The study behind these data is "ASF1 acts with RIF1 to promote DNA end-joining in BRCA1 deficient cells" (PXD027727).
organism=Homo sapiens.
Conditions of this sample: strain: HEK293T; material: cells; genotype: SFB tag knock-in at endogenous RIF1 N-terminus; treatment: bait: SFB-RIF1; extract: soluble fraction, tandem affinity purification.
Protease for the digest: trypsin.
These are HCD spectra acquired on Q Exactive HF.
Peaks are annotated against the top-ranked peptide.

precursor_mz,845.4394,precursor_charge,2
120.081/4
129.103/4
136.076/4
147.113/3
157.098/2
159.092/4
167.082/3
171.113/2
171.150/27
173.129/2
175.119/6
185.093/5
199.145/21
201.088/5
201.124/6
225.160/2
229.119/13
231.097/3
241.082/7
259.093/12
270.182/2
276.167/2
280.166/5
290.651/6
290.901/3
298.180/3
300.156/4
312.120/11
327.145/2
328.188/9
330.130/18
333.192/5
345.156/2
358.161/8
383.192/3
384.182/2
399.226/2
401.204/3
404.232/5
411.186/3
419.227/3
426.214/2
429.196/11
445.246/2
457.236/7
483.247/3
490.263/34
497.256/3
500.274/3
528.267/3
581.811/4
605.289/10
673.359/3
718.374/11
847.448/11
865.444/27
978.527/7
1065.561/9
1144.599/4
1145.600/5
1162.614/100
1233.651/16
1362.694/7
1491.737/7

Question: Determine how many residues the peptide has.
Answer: The peptide has 15 residues.

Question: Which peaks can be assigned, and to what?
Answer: [(175.119, "y1 +R"), (276.167, "y2 +T"), (419.227, "y3 +E(me)"), (490.263, "y4 +A"), (605.289, "y5 +D"), (718.374, "y6 +L"), (865.444, "y7 +F"), (978.527, "y8 +I"), (1065.561, "y9 +S"), (1162.614, "y10 +P"), (581.811, "y10++"), (1233.651, "y11 +A"), (1362.694, "y12 +E"), (1491.737, "y13 +E"), (199.145, "b2 +VV"), (328.188, "b3 +E"), (528.267, "b5 +EA"), (1144.599, "y10-H2O"), (171.150, "a2"), (500.274, "a5"), (157.098, "internal PS-CO"), (167.082, "internal PS-H2O"), (173.129, "internal SI-CO"), (185.093, "internal PS"), (201.088, "internal EA"), (201.124, "internal SI"), (229.119, "internal VE"), (231.097, "internal EE-CO"), (241.082, "internal EE-H2O"), (259.093, "internal EE"), (300.156, "internal LDA"), (312.120, "internal EEA-H2O"), (330.130, "internal EEA"), (358.161, "internal VEE"), (429.196, "internal VEEA"), (445.246, "internal PSIF"), (673.359, "internal PSIFLD"), (120.081, "immonium F"), (1145.600, "y10-H2O M+1")]

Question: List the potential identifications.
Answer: VVEEAPSIFLDAE(me)TR
Conf.: 90%

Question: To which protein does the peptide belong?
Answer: Propionyl-CoA carboxylase alpha chain, mitochondrial (PCCA, P05165), residues 299 to 313.

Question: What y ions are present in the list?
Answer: y1, y2, y3, y4, y5, y6, y7, y8, y9, y10, y11, y12 and y13.

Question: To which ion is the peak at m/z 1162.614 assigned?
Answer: The peak at m/z 1162.614 belongs to y10, i.e. the last 10 residues (PSIFLDAETR), charge 1+.